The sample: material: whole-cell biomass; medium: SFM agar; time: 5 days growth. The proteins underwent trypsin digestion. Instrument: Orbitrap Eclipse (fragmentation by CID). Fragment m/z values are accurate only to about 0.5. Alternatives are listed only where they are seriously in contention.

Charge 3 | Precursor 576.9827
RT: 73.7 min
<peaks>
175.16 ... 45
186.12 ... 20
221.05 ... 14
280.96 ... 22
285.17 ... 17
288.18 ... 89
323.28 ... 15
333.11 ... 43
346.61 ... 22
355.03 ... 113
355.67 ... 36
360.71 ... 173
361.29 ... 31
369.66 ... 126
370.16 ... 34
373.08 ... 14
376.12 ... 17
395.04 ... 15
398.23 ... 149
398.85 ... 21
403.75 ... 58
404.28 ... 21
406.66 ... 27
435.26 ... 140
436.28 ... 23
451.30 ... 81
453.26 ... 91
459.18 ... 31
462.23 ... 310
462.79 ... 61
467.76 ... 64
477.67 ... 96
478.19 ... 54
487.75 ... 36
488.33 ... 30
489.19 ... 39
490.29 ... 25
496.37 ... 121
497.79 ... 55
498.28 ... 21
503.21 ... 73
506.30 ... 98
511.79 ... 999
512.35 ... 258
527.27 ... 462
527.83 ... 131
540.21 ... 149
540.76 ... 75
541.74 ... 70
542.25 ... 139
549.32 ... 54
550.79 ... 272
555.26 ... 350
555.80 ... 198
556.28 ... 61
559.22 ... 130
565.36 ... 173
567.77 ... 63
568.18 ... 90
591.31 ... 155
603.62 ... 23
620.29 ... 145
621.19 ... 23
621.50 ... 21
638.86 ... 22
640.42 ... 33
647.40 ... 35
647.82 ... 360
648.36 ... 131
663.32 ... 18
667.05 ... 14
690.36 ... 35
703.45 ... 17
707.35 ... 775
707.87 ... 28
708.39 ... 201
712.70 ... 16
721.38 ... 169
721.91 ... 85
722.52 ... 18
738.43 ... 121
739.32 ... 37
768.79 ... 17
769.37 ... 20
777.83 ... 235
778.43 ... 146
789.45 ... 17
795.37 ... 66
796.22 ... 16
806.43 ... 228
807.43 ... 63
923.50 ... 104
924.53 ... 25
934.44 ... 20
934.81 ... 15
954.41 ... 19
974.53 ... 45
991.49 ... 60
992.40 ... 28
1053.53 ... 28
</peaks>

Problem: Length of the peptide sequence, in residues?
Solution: It has 13 residues.

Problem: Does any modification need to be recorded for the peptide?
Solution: Yes. To be listed: a TMTpro tag on the N-terminus.

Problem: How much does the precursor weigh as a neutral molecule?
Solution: 1727.926 Da, found by subtracting 1.00728 from the m/z and multiplying the difference by 3.

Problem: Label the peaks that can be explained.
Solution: 175.16: y1 | 288.18: y2 | 369.66: b4²⁺ | 398.23: b5²⁺ | 403.75: y7²⁺ | 435.26: y3 | 436.28: y3+i | 453.26: b6-H2O²⁺ | 462.23: a2 or b6²⁺ | 467.76: y8²⁺ | 496.37: y9²⁺ | 506.30: y4 | 511.79: b7²⁺ | 555.26: b8²⁺ | 591.31: b3 | 620.29: y5 | 621.19: y5+i | 647.82: b10²⁺ | 690.36: y6-NH3 | 707.35: y6 | 721.38: b11²⁺ or b4-NH3 | 738.43: b4 | 739.32: b4+i | 777.83: b12²⁺ | 795.37: b5 | 796.22: b5+i | 806.43: y7 | 807.43: y7+i | 923.50: b6 | 924.53: b6+i | 934.44: y8 | 974.53: y9-NH3 | 991.49: y9 | 992.40: y9+i

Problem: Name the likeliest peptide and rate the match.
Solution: [+304.2071]-GQTFGQVSNAFIR (prob. 99%)

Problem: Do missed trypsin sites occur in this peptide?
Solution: None present.

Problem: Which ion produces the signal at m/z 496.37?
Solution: m/z 496.37 corresponds to y9²⁺, i.e. the last 9 residues (GQVSNAFIR), charge 2+.

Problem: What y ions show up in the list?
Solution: y1, y2, y3, y4, y5, y6, y7, y8 and y9.